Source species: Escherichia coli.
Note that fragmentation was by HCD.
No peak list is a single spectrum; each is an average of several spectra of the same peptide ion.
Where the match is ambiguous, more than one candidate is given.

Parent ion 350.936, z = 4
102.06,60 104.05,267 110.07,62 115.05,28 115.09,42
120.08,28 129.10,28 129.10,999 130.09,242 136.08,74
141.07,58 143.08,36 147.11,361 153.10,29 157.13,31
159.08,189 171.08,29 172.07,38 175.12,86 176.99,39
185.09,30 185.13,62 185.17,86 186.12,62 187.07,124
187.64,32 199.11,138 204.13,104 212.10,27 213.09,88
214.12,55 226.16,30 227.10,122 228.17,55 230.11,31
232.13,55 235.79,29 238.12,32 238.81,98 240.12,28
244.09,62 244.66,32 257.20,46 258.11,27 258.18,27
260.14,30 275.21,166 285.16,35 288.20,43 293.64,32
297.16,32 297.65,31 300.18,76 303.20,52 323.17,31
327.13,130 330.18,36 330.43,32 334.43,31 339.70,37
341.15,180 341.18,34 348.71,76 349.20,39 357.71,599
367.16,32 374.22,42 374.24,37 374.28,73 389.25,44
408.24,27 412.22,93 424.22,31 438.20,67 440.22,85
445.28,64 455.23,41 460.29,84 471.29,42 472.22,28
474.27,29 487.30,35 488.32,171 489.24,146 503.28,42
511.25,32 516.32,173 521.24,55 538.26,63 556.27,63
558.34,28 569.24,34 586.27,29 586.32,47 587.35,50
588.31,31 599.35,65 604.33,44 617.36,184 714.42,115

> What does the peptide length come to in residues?
Residues: 12.

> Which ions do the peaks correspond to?
imm E 102.06, imm M 104.05, y1-H2O 129.10, y1-NH3 130.09, y1 147.11, y3++ 187.64, y6+++ 238.81, y4++ 244.66, y2-H2O 257.20, y2-NH3 258.18, b2 260.14, y2 275.21, b5++ 293.64, y5-H2O++ 300.18, internal-PDN 327.13, internal-PEN 341.15, internal-KPD 341.18, y6-H2O++ 348.71, y6-H2O++ 13C 349.20, y6++ 357.71, y3 374.28, y7++ 408.24, internal-PENV 440.22, internal-KPDN 455.23, y4-NH3 471.29, b4 472.22, y4 488.32, b5-NH3 569.24, b5 586.27, y5-H2O 599.35, y5 617.36, y6 714.42

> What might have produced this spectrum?
MKPDNTPENVKK
Estimated confidence: almost certain

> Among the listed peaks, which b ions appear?
b2, b4 and b5.

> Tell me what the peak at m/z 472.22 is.
At m/z 472.22: b4, corresponding to the first 4 residues (MKPD), charge 1+.